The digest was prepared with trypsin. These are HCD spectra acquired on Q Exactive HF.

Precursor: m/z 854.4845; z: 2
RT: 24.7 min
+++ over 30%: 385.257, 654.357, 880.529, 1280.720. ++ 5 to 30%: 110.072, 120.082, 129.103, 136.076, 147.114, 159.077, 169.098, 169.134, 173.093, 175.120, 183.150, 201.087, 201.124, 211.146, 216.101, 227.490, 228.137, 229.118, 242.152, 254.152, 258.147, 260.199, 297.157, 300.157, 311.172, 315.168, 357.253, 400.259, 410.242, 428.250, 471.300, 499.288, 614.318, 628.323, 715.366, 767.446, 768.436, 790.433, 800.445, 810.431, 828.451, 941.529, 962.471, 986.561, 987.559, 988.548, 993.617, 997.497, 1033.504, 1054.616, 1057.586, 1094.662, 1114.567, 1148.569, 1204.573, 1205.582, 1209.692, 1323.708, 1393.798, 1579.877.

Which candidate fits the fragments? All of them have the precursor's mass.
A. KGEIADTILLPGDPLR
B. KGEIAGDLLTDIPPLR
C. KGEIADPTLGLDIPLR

KGEIADTILLPGDPLR, option A.

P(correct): 99%
Peak identities:
y3 385.257
y6 654.357
y12 1280.720
y8 880.529
y10 1094.662
b10 1054.616
y1 175.120
y11 1209.692
y7 767.446
b6 614.318
b8 828.451
b3 315.168
b9 941.529
y15 1579.877
LP-28 internal 183.150
y9 993.617
a4 400.259
b13 1323.708
b5 499.288
b4 428.250
b7 715.366
y15^2 790.433
y13 1393.798
GEI internal 300.157
LP internal 211.146
b8-18 810.431
b3-18 297.157
b2-17 169.098
b4-18 410.242